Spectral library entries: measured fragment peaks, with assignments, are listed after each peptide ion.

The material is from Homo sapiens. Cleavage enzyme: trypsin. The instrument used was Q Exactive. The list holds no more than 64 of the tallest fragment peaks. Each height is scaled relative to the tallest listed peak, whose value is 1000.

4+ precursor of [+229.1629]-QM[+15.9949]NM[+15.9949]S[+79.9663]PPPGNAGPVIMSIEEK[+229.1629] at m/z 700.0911
110.071/63
155.081/135
169.133/480
173.128/190
175.119/79
197.128/125
226.154/84
230.170/444 tag ion
250.118/58
254.149/64 int. GPV
269.124/72 int. PGN
314.153/65
345.196/58
358.228/163 b1
366.176/122 int. PPGN
376.275/634 y1
380.156/68
409.672/75
418.184/115
420.715/109
434.712/85
436.203/61
437.214/141 int. PPGNA
444.200/128
444.718/225
452.714/274
458.198/57
458.715/129
466.711/363
477.208/99
487.307/125 y2-H2O
494.235/159 int. PPGNAG
505.264/98 b2
505.317/653 y2
534.266/71 int. PPPGNA
555.307/101 b3-CH4SO
560.284/61
588.281/438
591.290/75
592.275/83
616.349/191 y3-H2O
617.298/63
619.306/285 b3
634.360/1000 y3
641.298/62
649.295/230
662.361/79
676.814/64
684.815/265
690.355/87
704.813/105
707.368/97
713.324/170
747.444/202 y4
755.370/89
771.364/217
787.405/80
819.367/120
834.475/412 y5
835.362/268 b5-H3PO4
868.416/94
916.417/75
932.413/216 b6-H3PO4
965.518/157 y6
Certainty: almost certain

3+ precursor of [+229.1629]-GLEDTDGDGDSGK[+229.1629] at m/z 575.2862
145.061/170 int. SG
153.066/30
155.045/38
157.061/42
171.077/67
173.056/304 int. DG
175.071/39 int. DS-CO
175.119/46
175.156/37
176.159/49
185.056/43 int. DS-H2O
188.160/92
189.087/54 int. DT-CO
198.087/61
199.071/115 int. DT-H2O
203.067/37 int. DS
212.066/27
216.098/47
217.082/104 int. DT
224.066/43
227.066/50
230.077/43 int. GDG
230.170/547 tag ion
248.181/41
255.109/55
259.197/41 a1
281.088/53
287.191/267 b1
288.082/95 int. DGD
327.094/48
329.239/30
343.254/28
350.197/68
364.195/27
372.281/257 a2
376.276/402 y1
389.130/27 int. DTDG
400.276/548 b2
433.297/821 y2
442.323/31
463.309/35
501.323/196 a3
520.329/804 y3
529.278/32
529.318/607 b3
546.347/44
572.361/74
617.347/47 y4-H2O
626.334/100 b4-H2O
635.356/133 y4
643.342/34
644.345/1000 b4
674.367/70 y5-H2O
692.378/203 y5
701.367/63
717.397/76 a5
727.381/140 b5-H2O
745.393/130 b5
807.404/37 y6
842.407/35 b6-H2O
860.419/240 b6
864.422/33 y7
917.443/52 b7
1032.469/49 b8
Certainty: almost certain